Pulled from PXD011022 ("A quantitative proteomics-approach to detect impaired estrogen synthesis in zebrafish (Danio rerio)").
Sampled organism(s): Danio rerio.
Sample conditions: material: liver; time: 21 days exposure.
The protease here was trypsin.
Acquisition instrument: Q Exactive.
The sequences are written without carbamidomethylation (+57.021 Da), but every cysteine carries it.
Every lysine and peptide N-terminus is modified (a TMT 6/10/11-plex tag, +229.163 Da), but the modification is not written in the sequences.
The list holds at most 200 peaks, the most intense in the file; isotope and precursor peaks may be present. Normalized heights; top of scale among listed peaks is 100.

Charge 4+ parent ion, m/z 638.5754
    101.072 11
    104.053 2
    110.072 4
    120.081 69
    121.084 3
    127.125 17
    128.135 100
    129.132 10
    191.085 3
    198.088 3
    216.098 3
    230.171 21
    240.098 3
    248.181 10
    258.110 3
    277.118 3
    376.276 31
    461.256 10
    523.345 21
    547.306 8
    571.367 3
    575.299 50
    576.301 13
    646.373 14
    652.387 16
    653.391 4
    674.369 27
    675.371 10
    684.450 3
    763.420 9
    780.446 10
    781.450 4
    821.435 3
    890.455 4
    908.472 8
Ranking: {"GSSNVFSMFEQSQIQEFK": "near certain"}
Modifications: only the fixed ones
Calculated mass: 2550.2830 Da
Intensity explained: 96%
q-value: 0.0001
Protein match: Myosin light chain 2 Mlc2a (myl7, Q801M3)
Residues: 17-34
Fragment ions: 101.072 is Q immonium | 104.053 is M immonium | 120.081 is F immonium | 121.084 is F immonium M+1 | 127.125 is reporter | 128.135 is reporter | 129.132 is reporter | 198.088 is QS-H2O internal | 216.098 is QS internal | 230.171 is whole tag | 240.098 is EQ-H2O internal | 258.110 is EQ internal | 277.118 is FE internal | 376.276 is y1 | 461.256 is b3 | 523.345 is y2 | 547.306 is a4 | 575.299 is b4 | 576.301 is b4 M+1 | 646.373 is a5 | 652.387 is y3 | 653.391 is y3 M+1 | 674.369 is b5 | 675.371 is b5 M+1 | 763.420 is y4-NH3 | 780.446 is y4 | 781.450 is y4 M+1 | 821.435 is b6 | 890.455 is b7-H2O | 908.472 is b7